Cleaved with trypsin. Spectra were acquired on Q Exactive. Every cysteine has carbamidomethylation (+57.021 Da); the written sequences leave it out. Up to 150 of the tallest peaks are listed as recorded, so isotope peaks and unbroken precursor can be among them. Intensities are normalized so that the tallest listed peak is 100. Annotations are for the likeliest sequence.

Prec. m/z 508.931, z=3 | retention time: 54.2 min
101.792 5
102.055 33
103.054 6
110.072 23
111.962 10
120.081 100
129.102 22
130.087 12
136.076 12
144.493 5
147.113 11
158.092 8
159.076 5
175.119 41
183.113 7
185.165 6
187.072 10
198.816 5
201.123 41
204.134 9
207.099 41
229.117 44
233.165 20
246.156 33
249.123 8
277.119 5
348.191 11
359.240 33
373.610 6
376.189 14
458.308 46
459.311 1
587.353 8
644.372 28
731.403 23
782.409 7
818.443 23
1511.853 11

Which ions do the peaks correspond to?
175.119 (y1) | 246.156 (y2) | 359.240 (y3) | 458.308 (y4) | 587.353 (y5) | 644.372 (y6) | 731.403 (y7) | 818.443 (y8) | 229.117 (b2) | 376.189 (b3) | 158.092 (y1-NH3) | 201.123 (a2) | 348.191 (a3) | 159.076 (internal-GE-CO) | 187.072 (internal-GE) | 249.123 (internal-EF-CO) | 277.119 (internal-EF) | 102.055 (imm E) | 120.081 (imm F) | 459.311 (y4 13C)

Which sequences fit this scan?
1. VEFLSMSSGEVLAR (prob. 99%)

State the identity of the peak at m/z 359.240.
m/z 359.240 represents y3, namely the last 3 residues (LAR), charge 1+.

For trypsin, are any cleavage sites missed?
No.

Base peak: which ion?
The peak at m/z 120.081 is the ion imm F, which here means the immonium ion of phenylalanine.